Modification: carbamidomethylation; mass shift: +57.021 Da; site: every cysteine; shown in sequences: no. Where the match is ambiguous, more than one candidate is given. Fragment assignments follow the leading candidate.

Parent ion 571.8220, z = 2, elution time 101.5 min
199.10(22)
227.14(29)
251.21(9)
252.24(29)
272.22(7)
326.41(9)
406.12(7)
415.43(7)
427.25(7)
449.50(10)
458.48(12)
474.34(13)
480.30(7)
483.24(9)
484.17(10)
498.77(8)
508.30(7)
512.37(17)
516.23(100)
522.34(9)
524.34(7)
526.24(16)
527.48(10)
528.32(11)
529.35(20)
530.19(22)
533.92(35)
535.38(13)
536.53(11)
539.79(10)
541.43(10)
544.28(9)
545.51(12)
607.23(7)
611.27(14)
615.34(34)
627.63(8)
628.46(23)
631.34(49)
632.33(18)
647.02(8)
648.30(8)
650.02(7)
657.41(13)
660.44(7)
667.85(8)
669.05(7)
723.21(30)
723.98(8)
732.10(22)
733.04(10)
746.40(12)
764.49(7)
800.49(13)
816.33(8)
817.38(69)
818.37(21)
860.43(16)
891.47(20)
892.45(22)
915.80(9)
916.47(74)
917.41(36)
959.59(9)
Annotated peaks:
252.24 y2+ +PK(+8)
530.19 y4+ +YD
631.34 y5+ +T
817.38 y6+ +W
916.47 y7+ +V
227.14 b2+ +LL
512.37 b4+ +VW
891.47 b7+ +TYD
199.10 a2+
632.33 y5+ M+1
818.37 y6+ M+1
917.41 y7+ M+1
First choice: LLVWTYDPK(+8) (prob. 0.99)
Molecular formula: C50[13C]6H83N9[15N]2O14 | Monoisotopic mass: 1141.6263 Da | Matched intensity: 37% | Bonds covered: 5 of 8 | Source protein: Gamma-tubulin complex component 3 (TUBGCP3, Q96CW5) | Residues: 367-375 | Organism: Homo sapiens | Precursor neutral mass: 1141.629 Da

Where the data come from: This sample is of Homo sapiens origin. Sample details: strain: RPE-1; material: cell lysate; extract: GFP nanotrap immunoprecipitation; silac channels: GFP (light), GFP-SNX3 (medium), GFP-SNX12 (heavy). Digestion enzyme: trypsin. Instrument and fragmentation method: LTQ Orbitrap Velos, CID. Fragments were measured at unit resolution, so match them within 0.5 m/z.